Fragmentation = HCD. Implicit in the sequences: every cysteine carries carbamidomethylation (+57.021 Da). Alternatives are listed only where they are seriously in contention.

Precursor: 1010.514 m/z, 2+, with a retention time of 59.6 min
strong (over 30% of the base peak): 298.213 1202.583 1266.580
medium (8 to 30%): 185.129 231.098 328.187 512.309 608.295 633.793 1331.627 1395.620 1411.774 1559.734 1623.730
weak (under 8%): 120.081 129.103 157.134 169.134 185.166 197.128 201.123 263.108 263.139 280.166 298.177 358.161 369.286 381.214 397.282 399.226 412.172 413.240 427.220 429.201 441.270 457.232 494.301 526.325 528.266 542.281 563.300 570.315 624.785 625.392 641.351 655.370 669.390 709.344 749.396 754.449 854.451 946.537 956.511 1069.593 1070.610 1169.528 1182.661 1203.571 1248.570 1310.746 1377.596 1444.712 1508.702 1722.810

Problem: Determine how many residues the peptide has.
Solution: Number of residues: 19.

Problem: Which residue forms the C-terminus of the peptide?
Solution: The residue is phenylalanine (F).

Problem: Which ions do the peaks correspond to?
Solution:
y2 +PF	263.139
y5 +RSG	563.300
y7 +SV	749.396
y11	1169.528
y12 +P	1266.580
y12^2	633.793
y13 +E	1395.620
y14 +L	1508.702
y15 +D	1623.730
y16 +V	1722.810
b2 +AI	185.129
b3 +L	298.213
b4 +V	397.282
b5 +D	512.309
b6 +L	625.392
y12-CH4SO	1202.583
y12-H2O	1248.570
y12-H2O^2	624.785
y13-CH4SO	1331.627
y13-H2O	1377.596
y14-CH4SO	1444.712
y15-CH4SO	1559.734
b5-H2O	494.301
a2	157.134
a4	369.286
int(LVD)	328.187
int(DLE)	358.161
int(ILVD)	441.270
int(VDLE)	457.232
F immonium	120.081

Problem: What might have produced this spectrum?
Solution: AILVDLEPGTM[+15.9949]DSVRSGPF
Confidence in the match: firm

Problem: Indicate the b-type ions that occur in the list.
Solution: b2, b3, b4, b5 and b6.